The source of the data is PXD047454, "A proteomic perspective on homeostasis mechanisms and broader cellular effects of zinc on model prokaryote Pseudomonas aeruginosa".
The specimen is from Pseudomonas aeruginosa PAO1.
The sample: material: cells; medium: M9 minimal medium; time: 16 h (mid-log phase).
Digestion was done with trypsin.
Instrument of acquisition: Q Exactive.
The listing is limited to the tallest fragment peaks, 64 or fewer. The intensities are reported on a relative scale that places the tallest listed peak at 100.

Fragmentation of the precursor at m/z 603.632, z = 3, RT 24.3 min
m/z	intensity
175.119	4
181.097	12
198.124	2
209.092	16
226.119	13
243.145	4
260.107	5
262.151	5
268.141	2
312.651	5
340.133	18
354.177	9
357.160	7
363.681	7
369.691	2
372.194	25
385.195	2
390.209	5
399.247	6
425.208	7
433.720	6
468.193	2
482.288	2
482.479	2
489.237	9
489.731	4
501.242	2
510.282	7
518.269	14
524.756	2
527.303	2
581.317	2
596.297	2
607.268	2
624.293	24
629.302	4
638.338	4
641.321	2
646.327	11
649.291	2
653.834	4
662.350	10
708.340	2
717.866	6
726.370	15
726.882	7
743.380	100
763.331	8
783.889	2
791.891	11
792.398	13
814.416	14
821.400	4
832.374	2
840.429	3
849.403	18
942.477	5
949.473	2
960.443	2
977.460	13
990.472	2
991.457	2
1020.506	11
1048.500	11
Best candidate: EPMQRPQQAPQQQSR (0.99)
Modified residues: none | Calculated mass: 1807.8748 Da | Explained intensity: 78% | Bond coverage: 11 of 14
Ions assigned:
- y1, 175.119
- y2, 262.151
- y3, 390.209
- y4, 518.269
- y5, 646.327
- y6, 743.380
- y6(2+), 372.194
- y7, 814.416
- y8, 942.477
- y11(2+), 662.350
- y13(2+), 791.891
- y14(2+), 840.429
- y4-NH3, 501.242
- y5-NH3, 629.302
- y6-NH3(2+), 363.681
- y11-NH3(2+), 653.834
- y12-NH3(2+), 717.866
- b2-H2O, 209.092
- b3-H2O, 340.133
- b4-H2O, 468.193
- b5-H2O, 624.293
- b5-H2O(2+), 312.651
- b7-H2O, 849.403
- b7-H2O(2+), 425.208
- b8-H2O, 977.460
- b8-H2O(2+), 489.237
- b8-NH3(2+), 489.731
- b9-H2O, 1048.500
- b9-H2O(2+), 524.756
- internal PQ-CO, 198.124
- internal PQ, 226.119
- internal MQ, 260.107
- internal PQQ, 354.177
- internal PMQ, 357.160
- internal QRPQ, 510.282
- y13(2+) iso1, 792.398